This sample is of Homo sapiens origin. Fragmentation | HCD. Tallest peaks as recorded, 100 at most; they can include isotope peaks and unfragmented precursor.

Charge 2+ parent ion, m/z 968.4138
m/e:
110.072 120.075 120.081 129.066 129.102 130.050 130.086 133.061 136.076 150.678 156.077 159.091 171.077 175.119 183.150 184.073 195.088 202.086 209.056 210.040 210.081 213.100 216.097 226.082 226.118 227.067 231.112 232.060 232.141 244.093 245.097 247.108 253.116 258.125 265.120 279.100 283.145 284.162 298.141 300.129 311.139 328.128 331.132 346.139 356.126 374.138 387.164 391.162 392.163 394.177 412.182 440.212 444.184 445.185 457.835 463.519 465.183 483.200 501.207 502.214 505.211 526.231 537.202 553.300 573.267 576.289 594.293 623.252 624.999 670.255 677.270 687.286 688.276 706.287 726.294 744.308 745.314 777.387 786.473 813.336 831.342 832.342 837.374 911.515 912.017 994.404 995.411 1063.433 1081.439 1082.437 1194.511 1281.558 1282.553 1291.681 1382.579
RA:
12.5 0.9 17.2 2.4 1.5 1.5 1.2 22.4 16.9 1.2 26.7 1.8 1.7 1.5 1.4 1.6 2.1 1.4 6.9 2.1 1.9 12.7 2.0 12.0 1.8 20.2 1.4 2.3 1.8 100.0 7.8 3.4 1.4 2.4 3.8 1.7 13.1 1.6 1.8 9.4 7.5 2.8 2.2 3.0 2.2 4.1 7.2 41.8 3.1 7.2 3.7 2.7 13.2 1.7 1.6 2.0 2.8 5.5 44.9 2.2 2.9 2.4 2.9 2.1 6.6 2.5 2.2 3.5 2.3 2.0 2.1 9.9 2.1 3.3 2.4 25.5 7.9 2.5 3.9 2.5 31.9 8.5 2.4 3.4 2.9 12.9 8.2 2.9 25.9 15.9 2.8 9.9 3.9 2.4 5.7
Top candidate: DQFYTSLSYSGWGGSSGH (high)
Mods: none; Formula: C86H114N22O30; Calculated mass: 1934.8071 Da; Protein match: ADP-ribosylhydrolase ARH1 (ADPRH, P54922); Species: Homo sapiens
Peak assignments:
mz,ion
156.08,y1
213.10,y2
300.13,y3
387.16,y4
444.18,y5
501.21,y6
687.29,y7
744.31,y8
831.34,y9
994.40,y10
1081.44,y11
1194.51,y12
1281.56,y13
244.09,b2
391.16,b3
195.09,y2-H2O
483.20,y6-H2O
726.29,y8-H2O
813.34,y9-H2O
1063.43,y11-H2O
226.08,b2-H2O
227.07,b2-NH3
374.14,b3-NH3
537.20,b4-NH3
837.37,b7-H2O
216.10,a2
247.11,int(YT-H2O)
265.12,int(YT)
283.15,int(FY-CO)
311.14,int(FY)
110.07,imm. H
120.08,imm. F
136.08,imm. Y
159.09,imm. W
245.10,b2 13C
392.16,b3 13C
445.19,y5 13C
502.21,y6 13C
745.31,y8 13C
832.34,y9 13C
995.41,y10 13C
1082.44,y11 13C
1282.55,y13 13C